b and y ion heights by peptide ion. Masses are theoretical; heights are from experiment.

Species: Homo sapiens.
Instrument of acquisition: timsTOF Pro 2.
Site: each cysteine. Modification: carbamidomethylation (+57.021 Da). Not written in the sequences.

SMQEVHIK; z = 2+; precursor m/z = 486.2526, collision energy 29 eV
219.080	11	b2+
260.197	9	y2+
347.138	10	b3+
397.256	28	y3+
476.181	15	b4+
496.324	31	y4+
575.249	2	b5+
625.367	60	y5+
712.308	22	b6+
753.425	100	y6+
825.392	6	b7+
884.466	12	y7+

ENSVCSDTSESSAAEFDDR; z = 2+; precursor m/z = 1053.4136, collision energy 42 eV
244.093	64	b2+
290.146	64	y2+
331.125	84	b3+
405.173	100	y3+
430.193	72	b4+
552.241	73	y4+
590.224	72	b5+
677.256	34	b6+
681.284	39	y5+
752.321	64	y6+
823.358	17	y7+
893.331	41	b8+
910.390	33	y8+
980.363	22	b9+
997.422	45	y9+
1109.405	67	b10+
1196.437	38	b11+
1314.544	33	y12+
1354.506	41	b13+
1516.603	45	y14+

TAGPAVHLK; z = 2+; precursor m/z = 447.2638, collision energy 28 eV
260.197	42	y2+
397.256	78	y3+
496.324	27	y4+
497.272	38	b6+
567.361	94	y5+
664.414	25	y6+
721.436	100	y7+
747.415	18	b8+
792.473	32	y8+

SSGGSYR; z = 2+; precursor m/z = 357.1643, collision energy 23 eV
338.182	43	y2+
425.214	52	y3+
482.236	63	y4+
539.257	100	y5+
626.289	78	y6+

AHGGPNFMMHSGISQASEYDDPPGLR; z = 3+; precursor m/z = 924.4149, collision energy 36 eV
288.203	11	y2+
420.199	48	b5+
442.277	27	y4+
539.330	100	y5+
654.357	37	y6+
669.298	60	b13++
681.310	26	b7+
712.814	31	b14++
717.828	57	y13++
776.843	51	b15++
812.351	59	b8+
812.361	73	b16++
846.397	47	y16++
920.399	27	b18++
932.447	12	y8+
943.391	29	b9+
980.447	70	y18++
1001.930	11	b19++
1059.444	33	b20++
1116.957	87	b21++
1119.501	43	y20++
1148.522	11	y10+
1350.600	24	y25++

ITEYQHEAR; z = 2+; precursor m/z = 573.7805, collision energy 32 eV
246.156	31	y2+
344.182	22	b3+
375.199	70	y3+
507.245	55	b4+
512.258	97	y4+
640.316	100	y5+
803.379	83	y6+
932.422	52	y7+
972.442	8	b8+
1033.470	32	y8+

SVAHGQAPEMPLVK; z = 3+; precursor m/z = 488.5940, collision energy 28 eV
228.663	33	y4++
246.181	41	y2+
290.646	40	b6++
294.183	22	y5++
326.164	64	b7++
359.265	40	y3+
374.690	56	b8++
395.204	29	b4+
407.231	100	y7++
439.212	47	b9++
452.225	42	b5+
456.318	86	y4+
580.284	60	b6+
587.359	37	y5+
603.819	44	y11++
639.337	39	y12++
651.321	74	b7+
688.871	27	y13++
716.401	63	y6+
813.454	19	y7+
877.416	9	b9+
884.491	9	y8+
1008.457	20	b10+
1012.550	21	y9+

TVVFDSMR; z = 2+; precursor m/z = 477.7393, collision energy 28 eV
300.192	32	b3+
393.191	46	y3+
508.218	52	y4+
649.319	20	b6+
655.287	42	y5+
754.355	100	y6+
853.424	13	y7+